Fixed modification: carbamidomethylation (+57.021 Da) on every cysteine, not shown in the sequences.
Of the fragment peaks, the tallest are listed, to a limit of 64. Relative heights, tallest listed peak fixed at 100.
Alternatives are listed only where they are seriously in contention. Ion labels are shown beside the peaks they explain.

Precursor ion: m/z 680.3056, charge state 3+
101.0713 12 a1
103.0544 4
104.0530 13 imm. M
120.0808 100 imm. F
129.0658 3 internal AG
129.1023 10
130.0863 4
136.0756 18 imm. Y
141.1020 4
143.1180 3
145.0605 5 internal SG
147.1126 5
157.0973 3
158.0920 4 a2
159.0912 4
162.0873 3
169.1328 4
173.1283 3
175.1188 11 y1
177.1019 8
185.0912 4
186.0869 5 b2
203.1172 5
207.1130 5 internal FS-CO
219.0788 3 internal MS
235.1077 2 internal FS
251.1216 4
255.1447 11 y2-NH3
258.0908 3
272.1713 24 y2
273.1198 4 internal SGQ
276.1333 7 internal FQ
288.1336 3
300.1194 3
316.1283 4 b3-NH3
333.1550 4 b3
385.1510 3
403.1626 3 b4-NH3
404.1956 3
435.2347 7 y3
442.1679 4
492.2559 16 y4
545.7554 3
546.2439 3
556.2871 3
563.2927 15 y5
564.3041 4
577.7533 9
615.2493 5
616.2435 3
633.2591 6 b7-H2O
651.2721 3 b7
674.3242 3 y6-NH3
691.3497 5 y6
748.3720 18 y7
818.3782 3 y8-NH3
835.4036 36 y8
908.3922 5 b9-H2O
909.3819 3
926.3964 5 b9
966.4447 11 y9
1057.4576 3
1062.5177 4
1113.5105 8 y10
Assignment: QGFSGSSFQFMSGQAGYPR
Confidence in the match: 99%
Mods: none; Molecular formula: C90H127N25O28S; Theoretical neutral mass: 2037.9003 Da; Error: -2.6 ppm; Backbone bonds with an ion: 13 of 18; Stretches of unproven order: Q1-G2, S4-S7, F8-Q9

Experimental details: Taxon: Salmo salar. Recorded for this sample: material: blood serum. Protein digestion was performed with trypsin. Fragmentation was carried out by HCD, with Q Exactive as the instrument.